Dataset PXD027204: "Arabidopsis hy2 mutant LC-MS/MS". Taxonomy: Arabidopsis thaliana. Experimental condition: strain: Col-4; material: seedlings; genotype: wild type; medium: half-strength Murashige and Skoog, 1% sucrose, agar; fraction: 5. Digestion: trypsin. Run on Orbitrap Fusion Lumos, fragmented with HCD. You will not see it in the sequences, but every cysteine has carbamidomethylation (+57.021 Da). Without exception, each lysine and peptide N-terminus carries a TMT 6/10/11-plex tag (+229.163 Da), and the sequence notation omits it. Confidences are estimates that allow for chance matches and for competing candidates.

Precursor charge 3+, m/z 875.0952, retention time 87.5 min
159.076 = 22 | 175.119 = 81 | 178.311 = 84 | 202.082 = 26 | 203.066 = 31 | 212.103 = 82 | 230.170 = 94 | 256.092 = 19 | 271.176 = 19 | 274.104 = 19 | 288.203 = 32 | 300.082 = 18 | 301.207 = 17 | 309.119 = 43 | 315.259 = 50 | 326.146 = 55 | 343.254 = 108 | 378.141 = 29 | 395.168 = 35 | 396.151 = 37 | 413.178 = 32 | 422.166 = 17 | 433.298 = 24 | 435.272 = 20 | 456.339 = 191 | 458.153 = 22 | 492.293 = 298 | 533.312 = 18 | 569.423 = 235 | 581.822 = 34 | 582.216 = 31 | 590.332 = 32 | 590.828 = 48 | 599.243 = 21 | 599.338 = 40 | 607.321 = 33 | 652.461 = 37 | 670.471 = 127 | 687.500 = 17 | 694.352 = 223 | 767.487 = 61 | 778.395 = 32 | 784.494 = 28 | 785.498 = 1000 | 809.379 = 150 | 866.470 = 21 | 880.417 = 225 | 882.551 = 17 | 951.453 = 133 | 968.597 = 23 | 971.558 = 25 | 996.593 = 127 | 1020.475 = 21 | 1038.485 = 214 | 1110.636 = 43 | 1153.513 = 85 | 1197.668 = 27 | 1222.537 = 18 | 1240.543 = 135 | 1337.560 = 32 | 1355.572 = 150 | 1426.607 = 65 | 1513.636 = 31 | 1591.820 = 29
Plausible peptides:
1. ILITDPNNSADSDSAADSDGFLR | 99%
Elemental formula: C107[13C]4H176N29[15N]O43; Monoisotopic mass: 2622.2612 Da; Mass error: +1.0 ppm; Cleavages seen: 22 of 22; Order taken from the database: none
Peak annotations: 175.119 -> y1, 288.203 -> y2, 435.272 -> y3, 492.293 -> y4, 607.321 -> y5, 694.352 -> y6, 809.379 -> y7, 880.417 -> y8, 951.453 -> y9, 1038.485 -> y10, 1153.513 -> y11, 1240.543 -> y12, 1355.572 -> y13, 1426.607 -> y14, 1513.636 -> y15, 343.254 -> b1, 456.339 -> b2, 569.423 -> b3, 670.471 -> b4, 785.498 -> b5, 882.551 -> b6, 996.593 -> b7, 1110.636 -> b8, 1197.668 -> b9, 271.176 -> y2-NH3, 1020.475 -> y10-H2O, 1222.537 -> y12-H2O, 1337.560 -> y13-H2O, 652.461 -> b4-H2O, 767.487 -> b5-H2O, 315.259 -> a1, 968.597 -> a7, 159.076 -> internal SA, 202.082 -> internal NS, 203.066 -> internal DS, 212.103 -> internal PN, 256.092 -> internal SAD-H2O, 274.104 -> internal SAD, 326.146 -> internal PNN, 413.178 -> internal PNNS, 599.243 -> internal PNNSAD, 230.170 -> intact tag